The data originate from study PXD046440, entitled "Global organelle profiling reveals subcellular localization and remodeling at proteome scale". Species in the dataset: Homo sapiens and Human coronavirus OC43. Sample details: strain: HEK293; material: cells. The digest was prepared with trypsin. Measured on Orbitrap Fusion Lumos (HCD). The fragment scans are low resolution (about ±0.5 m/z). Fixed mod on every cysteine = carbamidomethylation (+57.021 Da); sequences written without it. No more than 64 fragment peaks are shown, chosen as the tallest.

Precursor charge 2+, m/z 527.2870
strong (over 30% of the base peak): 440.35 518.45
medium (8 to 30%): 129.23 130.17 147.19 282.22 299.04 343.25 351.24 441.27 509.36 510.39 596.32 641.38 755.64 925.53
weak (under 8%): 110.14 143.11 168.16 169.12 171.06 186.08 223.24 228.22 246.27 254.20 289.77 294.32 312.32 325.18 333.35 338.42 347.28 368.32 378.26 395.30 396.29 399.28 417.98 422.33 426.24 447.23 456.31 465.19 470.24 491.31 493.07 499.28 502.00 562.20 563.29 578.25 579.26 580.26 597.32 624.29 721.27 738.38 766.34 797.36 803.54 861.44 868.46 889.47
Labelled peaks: 129.23 (y1-H2O), 130.17 (y1-NH3), 147.19 (y1), 168.16 (b2-H2O), 169.12 (b2-NH3), 186.08 (b2), 228.22 (y2-H2O), 246.27 (y2), 282.22 (b3-NH3), 299.04 (b3), 343.25 (y3), 378.26 (y7^2), 395.30 (b4-H2O), 396.29 (b4-NH3), 422.33 (y4-H2O), 440.35 (y4), 441.27 (y4 13C), 499.28 (a5), 509.36 (y5-H2O or b5-H2O), 510.39 (y5-NH3 or b5-NH3), 518.45 (precursor-H2O^2), 596.32 (b6-H2O), 641.38 (y6), 738.38 (y7-NH3), 868.46 (y8), 889.47 (b9-H2O), 925.53 (y9)
Peptide candidates:
1. QGLNNSPPVK	confident, 99%
Modifications: none
Molecular formula: C45H76N14O15
Mass error: -1.9 ppm
Intensity explained: 66%
Bond coverage: 8 of 9
Source protein: Tuberin (TSC2, P49815)
Position in protein: 955-964
Protein's organism: Homo sapiens
Precursor neutral mass: 1052.559 Da
Stretches of unproven order: N5-S6